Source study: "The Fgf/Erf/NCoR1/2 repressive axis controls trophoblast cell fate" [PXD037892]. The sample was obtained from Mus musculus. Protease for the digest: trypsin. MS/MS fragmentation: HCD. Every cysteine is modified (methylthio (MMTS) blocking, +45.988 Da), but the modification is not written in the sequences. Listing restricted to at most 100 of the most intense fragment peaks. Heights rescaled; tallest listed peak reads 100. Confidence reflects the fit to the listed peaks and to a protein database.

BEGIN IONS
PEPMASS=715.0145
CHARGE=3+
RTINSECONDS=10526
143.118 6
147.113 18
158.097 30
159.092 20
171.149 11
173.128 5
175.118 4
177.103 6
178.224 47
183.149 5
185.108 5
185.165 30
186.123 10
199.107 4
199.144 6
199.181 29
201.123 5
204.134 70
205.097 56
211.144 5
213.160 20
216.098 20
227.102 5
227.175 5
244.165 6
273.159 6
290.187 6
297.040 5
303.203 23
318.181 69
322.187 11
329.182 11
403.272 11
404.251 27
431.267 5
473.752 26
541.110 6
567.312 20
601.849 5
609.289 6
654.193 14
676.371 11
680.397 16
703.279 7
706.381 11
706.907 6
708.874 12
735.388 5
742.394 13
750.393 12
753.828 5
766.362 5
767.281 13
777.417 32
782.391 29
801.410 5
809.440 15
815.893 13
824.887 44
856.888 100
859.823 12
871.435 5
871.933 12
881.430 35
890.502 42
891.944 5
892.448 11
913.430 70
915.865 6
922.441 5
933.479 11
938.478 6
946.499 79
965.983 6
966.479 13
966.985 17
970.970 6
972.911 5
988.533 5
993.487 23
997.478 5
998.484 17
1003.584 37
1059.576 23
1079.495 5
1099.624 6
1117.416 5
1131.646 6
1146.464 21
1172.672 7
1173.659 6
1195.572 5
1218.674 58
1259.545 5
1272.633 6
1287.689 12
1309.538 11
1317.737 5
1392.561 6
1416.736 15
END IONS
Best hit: FGIICM[Oxidation]EDLIHEIYTVGK
Estimated probability: 99%
Mods: oxidation on M6
Precursor mass error: +0.8 ppm
Explained intensity: 55%
Protein's organism: Mus musculus
Neutral mass: 2142.022 Da
Ion assignments:
856.888 → y14++
946.499 → y8+
913.430 → y15++
204.134 → y2+
318.181 → b3+
205.097 → b2+
824.887 → y14-CH4SO++
881.430 → y15-CH4SO++
199.181 → int. II-CO
782.391 → y13++
404.251 → y4+
473.752 → y8++
303.203 → y3+
1059.576 → y9+
567.312 → y5+
147.113 → y1+
966.985 → y17-CH4SO++ isotope
998.484 → y17++
680.397 → y6+
1416.736 → y12+
809.440 → y7+
966.479 → y17-CH4SO++
1287.689 → y11+
750.393 → y13-CH4SO++
708.874 → y12++
403.272 → a4+
186.123 → y2-H2O+
1172.672 → y10+
541.110 → int. CM[Oxidation]ED
290.187 → a3+
177.103 → a2+
609.289 → y15+++
227.175 → int. II
201.123 → int. TV
173.128 → int. TV-CO
431.267 → b4+
297.040 → int. CM[Oxidation]